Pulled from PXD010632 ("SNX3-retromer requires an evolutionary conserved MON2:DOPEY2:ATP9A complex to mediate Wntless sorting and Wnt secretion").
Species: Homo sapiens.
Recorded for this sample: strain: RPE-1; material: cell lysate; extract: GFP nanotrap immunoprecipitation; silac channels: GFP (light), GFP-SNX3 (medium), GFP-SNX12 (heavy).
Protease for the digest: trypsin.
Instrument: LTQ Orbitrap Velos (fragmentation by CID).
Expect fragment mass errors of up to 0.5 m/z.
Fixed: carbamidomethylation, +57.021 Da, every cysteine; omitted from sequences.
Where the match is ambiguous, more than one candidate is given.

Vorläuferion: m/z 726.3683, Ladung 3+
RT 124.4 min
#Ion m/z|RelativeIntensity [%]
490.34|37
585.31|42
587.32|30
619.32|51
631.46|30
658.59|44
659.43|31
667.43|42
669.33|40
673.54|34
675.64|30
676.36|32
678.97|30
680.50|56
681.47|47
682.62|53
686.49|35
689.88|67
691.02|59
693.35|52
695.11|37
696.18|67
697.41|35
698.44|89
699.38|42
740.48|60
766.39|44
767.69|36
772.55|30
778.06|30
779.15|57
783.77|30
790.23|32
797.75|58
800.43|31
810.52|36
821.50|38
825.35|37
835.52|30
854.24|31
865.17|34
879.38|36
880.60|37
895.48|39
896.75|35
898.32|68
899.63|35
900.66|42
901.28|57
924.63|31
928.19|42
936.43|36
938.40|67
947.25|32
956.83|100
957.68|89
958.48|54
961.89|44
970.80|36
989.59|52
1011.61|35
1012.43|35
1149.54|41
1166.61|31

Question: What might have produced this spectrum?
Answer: {"ITEQLIEAINNGDFEAYTK[Label:13C(6)15N(2)]": 0.99}

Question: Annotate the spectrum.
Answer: 490.34 y4, 585.31 b5, 619.32 y5, 698.44 b6, 699.38 b6+i, 740.48 y13(2+), 766.39 y6, 835.52 b15-H2O(2+), 938.40 y8, 1011.61 b9, 1166.61 y10

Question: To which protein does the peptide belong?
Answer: Calcium/calmodulin-dependent protein kinase type II subunit gamma (CAMK2G, Q13555), residues 433 to 451.